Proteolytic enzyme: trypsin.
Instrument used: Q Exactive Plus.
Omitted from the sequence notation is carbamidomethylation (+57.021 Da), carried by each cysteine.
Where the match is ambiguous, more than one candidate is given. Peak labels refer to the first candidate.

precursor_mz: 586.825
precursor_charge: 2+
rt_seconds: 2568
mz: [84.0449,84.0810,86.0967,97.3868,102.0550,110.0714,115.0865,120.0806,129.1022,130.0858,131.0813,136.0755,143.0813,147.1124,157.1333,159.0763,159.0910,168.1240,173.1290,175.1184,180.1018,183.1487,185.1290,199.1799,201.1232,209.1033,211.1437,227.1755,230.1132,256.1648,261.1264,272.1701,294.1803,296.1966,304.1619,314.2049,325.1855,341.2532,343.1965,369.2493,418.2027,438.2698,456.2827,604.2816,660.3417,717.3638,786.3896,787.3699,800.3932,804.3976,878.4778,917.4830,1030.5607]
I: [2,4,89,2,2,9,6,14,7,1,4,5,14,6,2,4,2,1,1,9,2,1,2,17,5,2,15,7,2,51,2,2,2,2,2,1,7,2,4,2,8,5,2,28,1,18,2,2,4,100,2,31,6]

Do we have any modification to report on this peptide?
Negative.

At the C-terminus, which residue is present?
R = arginine.

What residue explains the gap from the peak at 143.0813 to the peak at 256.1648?
Observed difference: 113.0835. Matching residue: leucine or isoleucine (L/I). Residue mass: 113.0841.

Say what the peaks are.
Imm-E-H2O 84.0449, Imm-L/I 86.0967, Imm-E 102.0550, a2 115.0865, b2 143.0813, internal-AL-CO 157.1333, Imm-W 159.0910, internal-IS-CO 173.1290, y1 175.1184, internal-AL 185.1290, internal-LI-CO 199.1799, internal-IS 201.1232, internal-LI 227.1755, b3 256.1648, internal-LIS-H2O 296.1966, y2 304.1619, internal-LIS 314.2049, a4 341.2532, b4 369.2493, y3 418.2027, b5-H2O 438.2698, b5 456.2827, y4 604.2816, y5 717.3638, y6-H2O 786.3896, y6-NH3 787.3699, y6 804.3976, y7 917.4830, y8 1030.5607

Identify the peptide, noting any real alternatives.
AALISLWNER (99%)

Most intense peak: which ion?
m/z 804.3976: y6, the last 6 residues (SLWNER), charge 1+.

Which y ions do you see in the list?
y1, y2, y3, y4, y5, y6, y7 and y8.

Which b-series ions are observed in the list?
b2, b3, b4 and b5.